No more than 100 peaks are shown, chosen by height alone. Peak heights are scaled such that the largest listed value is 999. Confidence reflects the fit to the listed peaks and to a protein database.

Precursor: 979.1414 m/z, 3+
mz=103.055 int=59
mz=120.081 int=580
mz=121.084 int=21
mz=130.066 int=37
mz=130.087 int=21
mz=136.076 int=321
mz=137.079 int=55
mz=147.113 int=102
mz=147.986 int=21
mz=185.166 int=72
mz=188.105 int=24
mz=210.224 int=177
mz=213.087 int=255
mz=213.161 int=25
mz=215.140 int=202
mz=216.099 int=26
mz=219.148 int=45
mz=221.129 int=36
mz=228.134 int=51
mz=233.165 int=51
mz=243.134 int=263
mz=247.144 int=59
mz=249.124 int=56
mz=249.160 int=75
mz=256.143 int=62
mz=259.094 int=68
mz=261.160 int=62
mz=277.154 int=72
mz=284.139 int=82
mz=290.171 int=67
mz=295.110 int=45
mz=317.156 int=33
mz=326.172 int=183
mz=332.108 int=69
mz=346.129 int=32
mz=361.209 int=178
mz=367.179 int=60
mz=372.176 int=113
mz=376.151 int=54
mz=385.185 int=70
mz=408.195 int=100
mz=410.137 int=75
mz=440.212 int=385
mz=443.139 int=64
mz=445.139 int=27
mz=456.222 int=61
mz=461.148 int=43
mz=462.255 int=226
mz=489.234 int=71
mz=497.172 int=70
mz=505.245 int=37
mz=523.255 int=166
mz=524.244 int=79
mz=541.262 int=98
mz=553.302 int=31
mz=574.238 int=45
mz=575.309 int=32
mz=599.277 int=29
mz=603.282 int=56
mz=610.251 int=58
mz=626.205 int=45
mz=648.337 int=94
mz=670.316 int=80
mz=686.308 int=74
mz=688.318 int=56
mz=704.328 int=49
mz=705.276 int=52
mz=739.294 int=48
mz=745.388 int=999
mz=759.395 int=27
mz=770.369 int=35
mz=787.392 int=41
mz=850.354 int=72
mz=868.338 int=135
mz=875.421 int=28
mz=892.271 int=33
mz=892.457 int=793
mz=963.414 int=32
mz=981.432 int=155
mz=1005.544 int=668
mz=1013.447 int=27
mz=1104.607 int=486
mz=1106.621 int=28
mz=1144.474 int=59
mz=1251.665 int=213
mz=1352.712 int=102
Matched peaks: imm F = 120.081; imm F M+1 = 121.084; y1-17 = 130.087; imm Y = 136.076; imm Y M+1 = 137.079; y1 = 147.113; internal VI-28 = 185.166; internal NT-28 = 188.105; internal PD = 213.087; internal VI = 213.161; a2 = 215.140; internal NT = 216.099; internal FV-28 = 219.148; internal TF-28 = 221.129; internal LN = 228.134; internal IF-28 = 233.165; b2 = 243.134; internal FV = 247.144; internal TF = 249.124; internal YL-28 = 249.160; internal PW-28 = 256.143; internal EE = 259.094; internal IF = 261.160; internal YL = 277.154; internal PW = 284.139; y2 = 290.171; internal MY = 295.110; internal PDL = 326.172; internal ESD = 332.108; y3 = 361.209; internal PWT-18 = 367.179; b3 = 372.176; internal YPD = 376.151; internal PWT = 385.185; internal MYL = 408.195; internal DMY = 410.137; internal PDLN = 440.212; internal PWTA = 456.222; internal EESD = 461.148; y4 = 462.255; internal LYPD = 489.234; internal SDMY = 497.172; internal PDLNT = 541.262; b5 = 574.238; y5 = 648.337; b6 = 705.276; y6 = 745.388; b7 = 868.338; y7-17 = 875.421; y7 = 892.457; b8-18 = 963.414; b8 = 981.432; y8 = 1005.544; y9 = 1104.607; b9 = 1144.474; y10 = 1251.665; y11 = 1352.712
Proposed sequence: IEESDMYLYPDLNTFVIFPWTAE(+14.02)K (90%)
Mods: methylation on E23
Molecular formula: C139H199N27O41S
Theoretical neutral mass: 2934.4037 Da
Mass error: -0.5 ppm
Bonds covered: 18 of 23
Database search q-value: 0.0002
Protein: Glutamine synthetase (glnA, P12425)
Residues: 63-86
Taxon: Bacillus subtilis
Stretches of unproven order: I1-E2, S4-D5, P10-N13

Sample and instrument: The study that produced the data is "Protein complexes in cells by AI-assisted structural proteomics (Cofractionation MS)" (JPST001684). Organism of origin: Bacillus subtilis subsp. subtilis str. 168. Sample details: strain: 168. Proteins were subjected to digestion with trypsin. Measured on Q Exactive.